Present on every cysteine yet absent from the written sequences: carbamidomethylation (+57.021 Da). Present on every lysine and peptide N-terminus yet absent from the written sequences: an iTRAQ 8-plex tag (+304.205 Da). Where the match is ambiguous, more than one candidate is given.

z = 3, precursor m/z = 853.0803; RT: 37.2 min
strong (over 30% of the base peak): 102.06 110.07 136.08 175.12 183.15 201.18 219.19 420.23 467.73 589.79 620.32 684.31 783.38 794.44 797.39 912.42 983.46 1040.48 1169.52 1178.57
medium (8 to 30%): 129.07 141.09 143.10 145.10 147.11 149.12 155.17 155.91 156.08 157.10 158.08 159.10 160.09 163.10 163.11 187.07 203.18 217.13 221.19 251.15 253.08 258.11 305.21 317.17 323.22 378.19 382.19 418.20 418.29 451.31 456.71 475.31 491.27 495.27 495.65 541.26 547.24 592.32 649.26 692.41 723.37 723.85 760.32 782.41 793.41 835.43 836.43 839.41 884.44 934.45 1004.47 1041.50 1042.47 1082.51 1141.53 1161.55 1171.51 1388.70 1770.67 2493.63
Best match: DAEYEAGEPIPFHIHEQDR [99%]
PTMs: only the fixed ones; Molecular formula: C106[13C]7H165N30[15N]O37; Precursor mass error: +0.1 ppm; Bond coverage: 16 of 18; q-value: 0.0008; Source protein: Importin-7 (C7M84_015813, A0A3R7MNI6); Residues: 8-26; Observed mass: 2556.219 Da; Order not fixed by the main ion series: P9-I10, Q17-D18
Fragment ions: 1178.57 [y9] | 620.32 [b3] | 1169.52 [b8] | 110.07 [Imm-H] | 684.31 [y5] | 912.42 [b5] | 175.12 [y1] | 420.23 [b1] | 589.79 [y9 2+] | 783.38 [b4] | 797.39 [y6] | 1040.48 [b7] | 102.06 [Imm-E] | 983.46 [b6] | 467.73 [y7 2+] | 136.08 [Imm-Y] | 934.45 [y7] | 1388.70 [y11] | 382.19 [internal PFH] | 187.07 [internal GE] | 547.24 [y4] | 305.21 [whole tag] | 258.11 [internal EQ] | 251.15 [internal HI] | 418.20 [y3] | 491.27 [b2] | 1141.53 [a8] | 1161.55 [y9-NH3] | 592.32 [a3] | 129.07 [internal AG] | 541.26 [y8 2+]

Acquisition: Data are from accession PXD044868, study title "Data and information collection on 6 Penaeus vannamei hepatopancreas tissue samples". Taxonomy: Penaeus vannamei. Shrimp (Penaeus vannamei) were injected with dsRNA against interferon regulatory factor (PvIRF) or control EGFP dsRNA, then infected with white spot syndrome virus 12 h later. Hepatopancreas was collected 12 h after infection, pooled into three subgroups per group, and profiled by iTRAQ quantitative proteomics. Peptides were produced with trypsin as the protease. Measured on Q Exactive HF.